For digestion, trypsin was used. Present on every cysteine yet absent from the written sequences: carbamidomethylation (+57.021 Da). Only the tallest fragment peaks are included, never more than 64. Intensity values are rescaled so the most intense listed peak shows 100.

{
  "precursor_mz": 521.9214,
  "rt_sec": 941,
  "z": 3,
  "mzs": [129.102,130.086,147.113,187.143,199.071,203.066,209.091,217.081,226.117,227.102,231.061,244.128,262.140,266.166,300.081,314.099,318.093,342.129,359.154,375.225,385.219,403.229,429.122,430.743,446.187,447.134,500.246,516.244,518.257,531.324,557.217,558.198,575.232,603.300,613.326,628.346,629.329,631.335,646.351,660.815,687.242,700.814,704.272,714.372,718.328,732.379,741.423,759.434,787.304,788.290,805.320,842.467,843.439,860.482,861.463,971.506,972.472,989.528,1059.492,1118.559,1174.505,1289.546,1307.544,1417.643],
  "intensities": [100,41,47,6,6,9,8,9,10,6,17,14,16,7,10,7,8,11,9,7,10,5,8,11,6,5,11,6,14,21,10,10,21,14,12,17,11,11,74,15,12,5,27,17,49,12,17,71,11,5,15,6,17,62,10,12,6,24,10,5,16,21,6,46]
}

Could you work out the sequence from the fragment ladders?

The precursor's neutral mass is 1562.742 Da, given m/z 521.9214 and charge 3+.

For the y series, read from the C-terminus and start from water plus a proton (19.018):
y1 147.113: +128.095 = K
y2 262.140: +115.027 = D
y3 375.225: +113.085 = L/I
y4 531.324: +156.099 = R
y5 646.351: +115.027 = D
y6 759.434: +113.083 = L/I
y7 860.482: +101.048 = T
y8 989.528: +129.046 = E
y9 1118.559: +129.031 = E
From: last y ion; to: whole peptide (MH+); difference: 445.19 = a gap of unknown composition

Stepping through the b ions from the N-terminus, beginning from a proton (1.007):
b2 244.128: +243.121 = a gap consistent with D + K, or G + W, or R + S
b3 359.154: +115.026 = D
b4 446.187: +87.033 = S
b5 575.232: +129.045 = E
b6 704.272: +129.040 = E
b7 805.320: +101.048 = T
b? 1417.643: +612.323 = a gap of unknown composition
How far from the last b ion to MH+ minus water? 128.10 = K

The steps fix [gap 243.121]DSEETLDRLDK, where a mass stands for residues that they leave open. Read L as L or I.

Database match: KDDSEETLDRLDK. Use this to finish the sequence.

KD accounts for the 243.121 gap (calc. 243.122).
Whole peptide: calculated 1562.742 Da, measured 1562.742.

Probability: 0.99
Explained peaks: y1-18 at 129.102; y1-17 at 130.086; y1 at 147.113; internal SE-18 at 199.071; internal DS at 203.066; internal SE at 217.081; b2-18 at 226.117; b2-17 at 227.102; internal DD at 231.061; b2 at 244.128; y2 at 262.140; y4^2+ at 266.166; internal DDS-18 at 300.081; internal DDS at 318.093; b3-17 at 342.129; b3 at 359.154; y3 at 375.225; internal LDR at 385.219; y7^2+ at 430.743; b4 at 446.187; internal DDSE at 447.134; internal DRLD at 500.246; precursor-17^3+ at 516.244; y4 at 531.324; b5-18 at 557.217; b5-17 at 558.198; b5 at 575.232; y10^2+ at 603.300; y5-18 at 628.346; y5-17 at 629.329; y5 at 646.351; y11^2+ at 660.815; b6-17 at 687.242; b12-17^2+ at 700.814; b6 at 704.272; y12^2+ at 718.328; y6-18 at 741.423; y6 at 759.434; b7-18 at 787.304; b7-17 at 788.290; b7 at 805.320; y7-18 at 842.467; y7 at 860.482; y8-18 at 971.506; y8 at 989.528; y9 at 1118.559; b12 at 1417.643